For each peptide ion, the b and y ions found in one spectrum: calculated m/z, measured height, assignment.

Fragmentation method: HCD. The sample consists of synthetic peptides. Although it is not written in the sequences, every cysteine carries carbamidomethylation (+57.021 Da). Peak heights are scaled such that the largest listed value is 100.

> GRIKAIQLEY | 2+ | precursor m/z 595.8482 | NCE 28
182.08 19 y1
214.13 5 b2
263.68 2 b5(2+)
311.12 12 y2
320.22 3 b6(2+)
327.21 5 b3
384.25 21 b7(2+)
424.21 11 y3
440.79 51 b8(2+)
455.31 16 b4
505.31 100 b9(2+)
526.35 14 b5
552.27 6 y4
567.34 1 y9(2+)
639.43 35 b6
665.35 1 y5
736.39 1 y6
767.49 44 b7
880.57 25 b8
977.57 1 y8
1009.62 9 b9

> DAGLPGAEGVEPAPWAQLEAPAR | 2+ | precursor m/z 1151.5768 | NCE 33
175.12 9 y1
187.07 13 b2
244.09 46 b3
343.21 24 y3
357.18 7 b4
414.25 25 y4
454.23 2 b5
511.25 19 b6
543.29 8 y5
582.29 5 b7
656.37 7 y6
711.33 2 b8
784.43 11 y7
855.47 10 y8
867.42 5 b10
973.49 13 y19(2+)
1041.55 3 y9
1138.60 38 y10
1209.64 42 y11
1306.69 100 y12
1435.73 43 y13
1534.80 6 y14
1591.82 22 y15
1720.87 7 y16
1848.92 4 y18
1945.98 9 y19

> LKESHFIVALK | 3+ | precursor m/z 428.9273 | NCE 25
147.11 26 y1
215.65 1 y4(2+)
242.19 9 b2
260.20 9 y2
298.16 11 b5(2+)
331.23 10 y3
345.73 6 y6(2+)
371.23 3 b3
371.70 13 b6(2+)
414.26 11 y7(2+)
428.24 11 b7(2+)
430.30 28 y4
457.78 13 y8(2+)
477.77 10 b8(2+)
513.29 74 b9(2+)
522.30 74 y9(2+)
543.39 25 y5
569.83 5 b10(2+)
586.35 100 y10(2+)
595.32 16 b5
690.45 23 y6
742.39 8 b6
827.51 3 y7
855.47 2 b7
914.55 4 y8
954.54 2 b8
1025.58 13 b9
1043.59 3 y9

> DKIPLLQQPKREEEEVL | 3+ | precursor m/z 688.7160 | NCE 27
132.10 6 y1
231.17 3 y2
244.13 25 b2
357.21 28 b3
749.40 4 y12(2+)
805.94 3 y13(2+)
854.47 100 y14(2+)
903.44 2 y7
911.01 15 y15(2+)
917.49 4 b15(2+)
967.02 2 b16(2+)
1128.59 3 y9
1256.65 2 y10

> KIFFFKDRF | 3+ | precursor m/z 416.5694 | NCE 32
166.09 3 y1
242.19 2 b2
283.16 4 y4(2+)
322.19 33 y2
356.69 17 y5(2+)
389.25 4 b3
430.23 48 y6(2+)
437.21 63 y3
503.76 38 y7(2+)
536.32 4 b4
560.30 15 y8(2+)
565.31 100 y4
683.39 1 b5
712.38 92 y5
859.45 64 y6
1006.51 14 y7

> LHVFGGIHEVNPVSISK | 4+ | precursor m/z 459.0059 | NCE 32
147.11 16 y1
234.14 69 y2
251.15 69 b2
315.69 7 y6(2+)
347.23 7 y3
350.22 31 b3
431.24 16 b8(2+)
434.26 100 y4
495.76 48 b9(2+)
496.26 25 b14(3+)
497.29 3 b4
533.33 6 y5
545.30 39 b10(2+)
554.31 2 b5
555.30 1 y10(2+)
602.32 96 b11(2+)
611.33 7 b6
630.38 4 y6
724.41 6 b7
861.47 3 b8
990.52 1 b9

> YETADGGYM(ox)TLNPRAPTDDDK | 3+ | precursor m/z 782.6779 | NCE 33
147.11 31 y1
262.14 72 y2
293.11 100 b2
377.17 27 y3
394.16 21 b3
492.19 10 y4
507.75 10 y9(2+)
564.77 6 y10(2+)
621.31 10 y11(2+)
690.29 25 y6
745.35 11 y13(2+)
761.33 11 y7
855.39 12 y15(2+)
883.90 21 y16(2+)
941.42 19 y17(2+)
1014.49 53 y9
1128.53 24 y10
1241.61 11 y11
1342.66 11 y12

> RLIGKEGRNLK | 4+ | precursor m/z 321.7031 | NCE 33
147.11 13 y1
260.20 3 y2
270.19 100 b2
294.18 5 y5(2+)
301.18 1 y8(3+)
304.19 1 b8(3+)
342.21 4 b9(3+)
349.22 2 b6(2+)
358.71 9 y6(2+)
374.24 3 y3
383.28 11 b3
422.75 5 y7(2+)
440.30 19 b4
451.26 10 y8(2+)
455.78 2 b8(2+)
507.81 1 y9(2+)
512.80 8 b9(2+)
530.34 1 y4
568.39 4 b5
569.35 2 b10(2+)
587.36 22 y5
716.40 37 y6
901.52 1 y8